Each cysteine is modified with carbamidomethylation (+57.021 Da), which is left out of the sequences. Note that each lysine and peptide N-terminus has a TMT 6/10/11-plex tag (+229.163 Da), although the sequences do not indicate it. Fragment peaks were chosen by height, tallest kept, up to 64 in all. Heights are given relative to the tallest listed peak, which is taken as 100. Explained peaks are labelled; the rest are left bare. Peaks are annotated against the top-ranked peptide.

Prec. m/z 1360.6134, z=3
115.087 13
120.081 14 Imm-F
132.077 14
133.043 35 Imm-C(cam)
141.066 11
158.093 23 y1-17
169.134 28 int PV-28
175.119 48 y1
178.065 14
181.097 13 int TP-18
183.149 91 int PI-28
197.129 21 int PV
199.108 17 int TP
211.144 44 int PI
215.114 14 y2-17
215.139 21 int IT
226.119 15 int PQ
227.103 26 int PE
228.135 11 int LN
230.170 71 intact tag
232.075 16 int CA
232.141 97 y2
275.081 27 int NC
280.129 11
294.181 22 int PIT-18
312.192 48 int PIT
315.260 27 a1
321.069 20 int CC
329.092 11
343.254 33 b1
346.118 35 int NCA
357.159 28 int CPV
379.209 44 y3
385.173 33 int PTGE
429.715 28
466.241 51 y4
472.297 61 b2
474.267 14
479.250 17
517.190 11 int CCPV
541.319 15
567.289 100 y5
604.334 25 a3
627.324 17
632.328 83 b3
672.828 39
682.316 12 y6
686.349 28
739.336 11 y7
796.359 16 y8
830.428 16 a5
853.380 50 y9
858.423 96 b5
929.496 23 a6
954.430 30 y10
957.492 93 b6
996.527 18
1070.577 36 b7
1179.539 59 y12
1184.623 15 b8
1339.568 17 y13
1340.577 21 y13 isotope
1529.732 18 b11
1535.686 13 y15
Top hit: IECPEVLNCANPITPTGECCPVCPQTGGGDTSFGR
Certainty: high, 99%
PTMs: only the fixed ones | Mass error: +0.7 ppm | Cleavages seen: 21 of 34 | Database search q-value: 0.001 | Protein: Collagen alpha-2(V) chain (Col5a2, Q3U962) | Species: Mus musculus | Measured neutral mass: 4078.818 Da

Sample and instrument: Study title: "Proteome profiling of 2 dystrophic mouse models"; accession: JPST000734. Sampled organism(s): Mus musculus. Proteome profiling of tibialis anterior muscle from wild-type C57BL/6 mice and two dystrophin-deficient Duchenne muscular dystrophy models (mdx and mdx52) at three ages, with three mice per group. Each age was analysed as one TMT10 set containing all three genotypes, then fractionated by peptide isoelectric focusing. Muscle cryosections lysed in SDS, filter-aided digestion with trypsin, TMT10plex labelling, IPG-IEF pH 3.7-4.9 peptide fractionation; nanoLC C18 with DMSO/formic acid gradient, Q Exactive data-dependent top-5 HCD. Sample conditions: strain: C57BL/6 background; material: tibialis anterior muscle; health: mixed: healthy and Duchenne muscular dystrophy models; multiplexed genotypes: wild type, mdx, mdx52 (3 mice each); fraction: IEF fraction 10. The digesting enzyme was trypsin. The spectra come from Q Exactive, and fragmentation was by HCD.